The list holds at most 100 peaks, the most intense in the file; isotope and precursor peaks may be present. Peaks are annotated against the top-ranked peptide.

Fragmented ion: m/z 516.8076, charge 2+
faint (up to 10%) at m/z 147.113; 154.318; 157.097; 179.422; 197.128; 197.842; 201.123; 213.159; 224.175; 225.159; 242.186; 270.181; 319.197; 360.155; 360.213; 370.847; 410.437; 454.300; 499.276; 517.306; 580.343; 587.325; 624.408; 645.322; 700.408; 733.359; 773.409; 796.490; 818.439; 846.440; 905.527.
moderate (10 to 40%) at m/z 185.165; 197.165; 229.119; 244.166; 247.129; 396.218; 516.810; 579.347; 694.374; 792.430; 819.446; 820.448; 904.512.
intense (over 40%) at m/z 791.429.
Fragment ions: y(1) 147.113, y(2)-NH3 201.123, b(2)-H2O 224.175, b(2)-NH3 225.159, b(2) 242.186, y(3) 319.197, int(PDF) 360.155, y(7)²⁺ 396.218, precursor²⁺ 516.810, y(5) 579.347, int(PDFLTA) 645.322, y(6) 694.374, y(7) 791.429, y(7) iso1 792.430, y(8) 904.512
Top hit: KLPDFLTAK
Match confidence: almost certain
Share of listed intensity explained: 49%
Bond coverage: 6 of 8
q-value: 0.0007
Protein: Apoptosis inhibitor 5 (API5, Q9BZZ5)
Protein positions: 356-364
Residues the ladder does not order: F5-L6, T7-A8

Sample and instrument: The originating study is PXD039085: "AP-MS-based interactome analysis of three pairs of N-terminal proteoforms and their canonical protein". Sample from Homo sapiens. For digestion, trypsin was used. The instrument was Q Exactive HF, and the fragmentation method was HCD.